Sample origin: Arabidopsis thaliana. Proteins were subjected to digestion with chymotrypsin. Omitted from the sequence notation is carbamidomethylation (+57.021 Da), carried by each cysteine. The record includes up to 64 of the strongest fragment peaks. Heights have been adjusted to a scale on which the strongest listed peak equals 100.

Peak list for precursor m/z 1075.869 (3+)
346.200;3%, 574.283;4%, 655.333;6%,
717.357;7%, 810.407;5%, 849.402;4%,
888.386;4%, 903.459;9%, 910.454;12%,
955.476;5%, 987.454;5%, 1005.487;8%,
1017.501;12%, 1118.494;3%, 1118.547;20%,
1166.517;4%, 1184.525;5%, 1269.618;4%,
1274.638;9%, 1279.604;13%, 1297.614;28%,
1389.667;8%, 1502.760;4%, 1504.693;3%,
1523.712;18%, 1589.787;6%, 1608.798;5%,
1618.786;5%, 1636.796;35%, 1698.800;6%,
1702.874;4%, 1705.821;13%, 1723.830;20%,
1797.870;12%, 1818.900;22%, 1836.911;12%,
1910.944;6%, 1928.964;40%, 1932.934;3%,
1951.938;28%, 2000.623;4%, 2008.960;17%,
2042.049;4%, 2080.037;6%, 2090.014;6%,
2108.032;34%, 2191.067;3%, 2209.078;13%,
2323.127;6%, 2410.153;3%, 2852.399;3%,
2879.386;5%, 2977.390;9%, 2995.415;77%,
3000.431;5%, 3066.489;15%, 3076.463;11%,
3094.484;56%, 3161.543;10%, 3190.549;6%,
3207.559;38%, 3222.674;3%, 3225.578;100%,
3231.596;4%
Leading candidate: GGSTTAVANHNSSLPEISLDGVTNSVHSFDVL (99%)
Modifications: none | Bonds covered: 17 of 31 | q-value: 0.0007 | Measured neutral mass: 3224.585 Da | Residues the ladder does not order: G1-V7, A8-S13, P15-E16, H27-F29
Peak labels: 3225.578: parent, 2995.415: b30, 3094.484: b31, 1928.964: y18, 1636.796: b17, 2108.032: b22, 1951.938: b20, 1297.614: b14, 1818.900: b19-H2O, 1118.547: y10, 1723.830: b18, 1523.712: b16, 2008.960: b21, 3066.489: a31, 2209.078: b23, 1705.821: b18-H2O, 1279.604: b14-H2O, 1836.911: b19, 1017.501: y9, 910.454: b19-NH3 2+, 3076.463: b31-H2O, 903.459: y8, 2977.390: b30-H2O, 1274.638: y12, 1389.667: y13, 717.357: y6, 1589.787: y15, 655.333: internal PEISLD, 2080.037: a22, 1910.944: y18-H2O, 2090.014: b22-H2O, 2323.127: b24, 1608.798: a17, 1618.786: b17-H2O, 1184.525: b13, 574.283: b7, 2042.049: y19, 1702.874: y16, 1502.760: y14, 1166.517: b13-H2O, 1269.618: a14, 2410.153: b25, 2191.067: b23-H2O, 346.200: y3